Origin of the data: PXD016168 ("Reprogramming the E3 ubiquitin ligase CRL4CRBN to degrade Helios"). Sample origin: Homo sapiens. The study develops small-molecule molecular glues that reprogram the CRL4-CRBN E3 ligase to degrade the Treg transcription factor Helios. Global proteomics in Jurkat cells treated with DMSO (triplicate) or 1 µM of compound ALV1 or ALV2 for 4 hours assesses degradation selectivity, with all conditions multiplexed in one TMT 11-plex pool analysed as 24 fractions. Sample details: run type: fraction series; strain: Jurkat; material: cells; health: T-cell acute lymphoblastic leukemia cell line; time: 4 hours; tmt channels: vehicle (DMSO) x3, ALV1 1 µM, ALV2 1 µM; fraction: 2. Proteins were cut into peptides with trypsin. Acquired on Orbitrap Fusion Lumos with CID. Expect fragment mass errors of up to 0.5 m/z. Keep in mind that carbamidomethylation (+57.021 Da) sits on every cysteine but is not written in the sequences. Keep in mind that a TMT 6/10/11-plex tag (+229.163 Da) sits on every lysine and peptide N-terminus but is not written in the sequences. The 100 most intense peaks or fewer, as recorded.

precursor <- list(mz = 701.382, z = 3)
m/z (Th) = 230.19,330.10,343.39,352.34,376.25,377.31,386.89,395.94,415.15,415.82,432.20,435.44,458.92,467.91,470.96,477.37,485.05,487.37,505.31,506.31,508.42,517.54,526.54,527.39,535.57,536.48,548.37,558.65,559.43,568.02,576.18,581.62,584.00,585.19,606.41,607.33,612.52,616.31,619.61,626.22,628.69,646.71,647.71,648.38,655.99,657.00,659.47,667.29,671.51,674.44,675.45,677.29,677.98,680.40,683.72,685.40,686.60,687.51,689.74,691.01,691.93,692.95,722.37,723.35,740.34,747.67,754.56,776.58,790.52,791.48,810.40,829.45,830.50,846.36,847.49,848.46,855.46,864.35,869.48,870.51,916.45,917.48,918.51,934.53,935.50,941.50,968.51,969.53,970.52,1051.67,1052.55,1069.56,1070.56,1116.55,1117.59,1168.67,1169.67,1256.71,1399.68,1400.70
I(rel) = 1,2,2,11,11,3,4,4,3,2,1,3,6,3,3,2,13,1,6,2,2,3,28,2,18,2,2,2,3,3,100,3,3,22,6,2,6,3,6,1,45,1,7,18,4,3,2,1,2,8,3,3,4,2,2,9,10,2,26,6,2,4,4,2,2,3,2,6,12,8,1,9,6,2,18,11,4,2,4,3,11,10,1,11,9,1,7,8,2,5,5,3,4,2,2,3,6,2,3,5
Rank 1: TLMM(+15.99)FVTVSGSPTEK
How sure: 50%
Next best: TLM(+15.99)MFVTVSGSPTEK [45%]
The fragments leave the site open.
Protein's organism: Homo sapiens | Precursor neutral mass: 2101.124 Da
Labelled peaks, taking the likeliest candidate:
- y1, 376.25
- y2, 505.31
- y3, 606.41
- y4++, 352.34
- y5, 790.52
- y6, 847.49
- y7, 934.53
- y7++, 467.91
- y8++, 517.54
- y9++, 568.02
- y11++, 691.01
- b4, 722.37
- b5, 869.48
- b6, 968.51
- b6++, 485.05
- b7, 1069.56
- b7++, 535.57
- b8, 1168.67
- b8++, 585.19
- b9++, 628.69
- b11, 1399.68
- y4-H2O, 685.40
- y6-H2O, 829.45
- b7-H2O++, 526.54
- b8-H2O++, 576.18
- y1 M+1, 377.31
- y2 M+1, 506.31
- y3 M+1, 607.33
- b4 M+1, 723.35
- y5 M+1, 791.48
- y6 M+1, 848.46